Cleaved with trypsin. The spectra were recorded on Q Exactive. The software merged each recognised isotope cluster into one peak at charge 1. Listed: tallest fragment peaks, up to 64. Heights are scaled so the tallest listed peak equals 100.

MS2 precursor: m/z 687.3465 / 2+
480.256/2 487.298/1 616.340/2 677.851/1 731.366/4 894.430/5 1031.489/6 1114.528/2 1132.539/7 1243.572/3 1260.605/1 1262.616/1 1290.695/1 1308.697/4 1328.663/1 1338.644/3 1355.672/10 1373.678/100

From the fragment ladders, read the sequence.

The neutral mass of the precursor (m/z 687.3465, 2+) is 1372.678 Da.

y ladder (C-terminus first), start = water + proton (19.018):
y ion 487.298: +468.280 = a gap (residues unknown)
y ion 616.340: +129.042 = E
y ion 731.366: +115.026 = D
y ion 894.430: +163.064 = Y
y ion 1031.489: +137.059 = H
y ion 1132.539: +101.050 = T
y ion 1260.605: +128.066 = Q
From the last y ion up to MH+: 113.08 = L/I

Reading, N- to C-terminus: LQTHYDE<468.280> (unresolved stretches are given as masses). Read L as L or I.

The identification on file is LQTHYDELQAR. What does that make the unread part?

468.280 Da is LQAR, whose residues add up to 468.281.
Its calculated mass is 1372.674 Da, and the precursor gives 1372.678.

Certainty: 0.99
Fragment assignments:
487.298,y4
616.340,y5
731.366,y6
894.430,y7
1031.489,y8
1132.539,y9
1260.605,y10
480.256,b4
1114.528,y9-H2O
1243.572,y10-NH3
1373.678,precursor